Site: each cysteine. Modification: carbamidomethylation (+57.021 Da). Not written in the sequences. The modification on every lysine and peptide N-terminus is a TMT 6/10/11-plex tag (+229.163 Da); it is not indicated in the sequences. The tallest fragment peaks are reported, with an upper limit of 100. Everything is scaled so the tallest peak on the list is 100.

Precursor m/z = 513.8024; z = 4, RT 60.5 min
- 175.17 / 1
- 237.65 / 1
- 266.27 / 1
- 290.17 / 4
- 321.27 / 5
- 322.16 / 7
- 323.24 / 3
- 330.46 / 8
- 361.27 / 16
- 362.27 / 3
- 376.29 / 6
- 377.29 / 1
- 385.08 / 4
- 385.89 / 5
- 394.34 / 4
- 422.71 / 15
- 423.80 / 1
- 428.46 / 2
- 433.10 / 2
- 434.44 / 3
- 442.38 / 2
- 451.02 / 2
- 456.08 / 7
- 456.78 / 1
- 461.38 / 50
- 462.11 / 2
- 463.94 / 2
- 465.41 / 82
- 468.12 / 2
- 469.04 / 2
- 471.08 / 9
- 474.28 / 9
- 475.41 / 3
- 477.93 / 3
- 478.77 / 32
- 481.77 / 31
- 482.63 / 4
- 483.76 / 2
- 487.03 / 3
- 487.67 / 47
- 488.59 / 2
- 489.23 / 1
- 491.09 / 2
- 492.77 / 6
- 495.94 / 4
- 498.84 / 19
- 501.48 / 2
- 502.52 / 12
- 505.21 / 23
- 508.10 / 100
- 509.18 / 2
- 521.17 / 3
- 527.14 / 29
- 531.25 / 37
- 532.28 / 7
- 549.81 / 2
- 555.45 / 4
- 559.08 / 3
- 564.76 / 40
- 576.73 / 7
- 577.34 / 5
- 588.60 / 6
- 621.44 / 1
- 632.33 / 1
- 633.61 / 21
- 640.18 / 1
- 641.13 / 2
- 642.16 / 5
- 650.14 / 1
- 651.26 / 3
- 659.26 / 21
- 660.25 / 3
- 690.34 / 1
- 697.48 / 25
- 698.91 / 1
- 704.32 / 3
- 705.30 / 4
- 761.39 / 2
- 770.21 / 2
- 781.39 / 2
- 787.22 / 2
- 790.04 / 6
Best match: RRPLDSVVLQQGLADR (prob. 99%)
Monoisotopic mass: 2051.1803 Da
Protein: Mitochondrial chaperone BCS1 (Bcs1l, Q9CZP5)
Precursor neutral mass: 2051.180 Da
Fragment matches: y2 at 290.17 | y3 at 361.27 | y3 13C at 362.27 | b9+++ at 422.71 | b10+++ at 465.41 | y4 at 474.28 | y4 13C at 475.41 | b11+++ at 508.10 | b12+++ or b7++ at 527.14 | y5 at 531.25 | y5 13C at 532.28 | b13+++ at 564.76 | b9++ at 633.61 | y6 at 659.26 | y6 13C at 660.25 | b10++ at 697.48 | b12++ at 790.04

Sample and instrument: Sample source (organism): Mus musculus. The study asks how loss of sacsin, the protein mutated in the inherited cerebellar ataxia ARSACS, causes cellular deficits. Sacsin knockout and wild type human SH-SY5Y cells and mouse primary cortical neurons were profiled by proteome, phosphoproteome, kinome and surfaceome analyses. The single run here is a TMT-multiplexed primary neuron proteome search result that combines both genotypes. The peptides result from digestion with trypsin. Fragmentation | CID. Low-resolution MS/MS; allow 0.5 m/z on fragment masses.